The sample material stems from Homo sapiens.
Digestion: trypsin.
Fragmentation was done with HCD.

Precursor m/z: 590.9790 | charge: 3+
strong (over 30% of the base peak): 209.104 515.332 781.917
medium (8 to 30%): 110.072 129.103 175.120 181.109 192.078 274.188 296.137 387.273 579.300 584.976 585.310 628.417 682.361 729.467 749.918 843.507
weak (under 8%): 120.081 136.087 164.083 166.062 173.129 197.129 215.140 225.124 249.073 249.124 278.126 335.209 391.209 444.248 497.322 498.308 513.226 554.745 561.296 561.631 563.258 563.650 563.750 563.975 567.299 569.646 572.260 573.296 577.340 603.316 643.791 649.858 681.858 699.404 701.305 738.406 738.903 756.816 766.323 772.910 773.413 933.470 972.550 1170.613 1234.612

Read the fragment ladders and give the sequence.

With a charge of 3+, the precursor at m/z 590.9790 amounts to 1769.915 Da as a neutral molecule.

The y ions, taken from the C-terminus, build up from water plus a proton (19.018):
y1 175.120: +156.102 = R
y2 274.188: +99.068 = V
y3 387.273: +113.085 = L/I
y4 515.332: +128.059 = Q
y5 628.417: +113.085 = L/I
y6 729.467: +101.050 = T
y7 843.507: +114.040 = N
y8 972.550: +129.043 = E
y10 1234.612: +262.062 = possibly D + M(+15.99), or M + M
Delta mass, final y ion to intact peptide (MH+): 536.31 = a gap (residues unknown)

Stepping through the b ions from the N-terminus, beginning from a proton (1.007):
b2 209.104: +208.097 = possibly A + H
b3 296.137: +87.033 = S

Given the precursor mass, the b ion at 296.137 and the y ion at 1234.612 break bonds that are 241.18 apart: possibly K + L/I

Combined: <gap 208.097>S<gap 241.18><gap 262.062>ENTLQLVR. These steps give only the mass of each gap. Mass does not tell L from I, so L stands for either.

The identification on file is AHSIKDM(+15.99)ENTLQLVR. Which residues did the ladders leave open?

- AH: calculated 208.096, observed 208.097
- IK: calculated 241.179, observed 241.18
- DM(+15.99): calculated 262.062, observed 262.062
The peptide's calculated mass is 1769.909 Da.

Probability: 99%
Interpreted peaks: 110.07 H immonium, 175.12 y1, 181.11 a2, 197.13 int. TL-H2O, 209.10 b2, 215.14 int. TL, 274.19 y2, 278.13 b3-H2O, 296.14 b3, 387.27 y3, 391.21 b4-H2O, 444.25 int. SIKD, 497.32 y4-H2O, 498.31 y4-NH3, 513.23 b9-NH3++, 515.33 y4, 563.26 b10-H2O++, 563.75 b10-NH3++, 567.30 y14+++, 569.65 precursor-CH4SO+++, 572.26 b10++, 584.98 precursor-H2O+++, 585.31 precursor-NH3+++, 628.42 y5, 649.86 y11-CH4SO++, 681.86 y11++, 682.36 y11++ isotope, 729.47 y6, 738.41 y12++, 738.90 y12++ isotope, 749.92 y13-CH4SO++, 772.91 y13-H2O++, 773.41 y13-H2O++ isotope, 781.92 y13++, 843.51 y7, 972.55 y8, 1170.61 y10-CH4SO, 1234.61 y10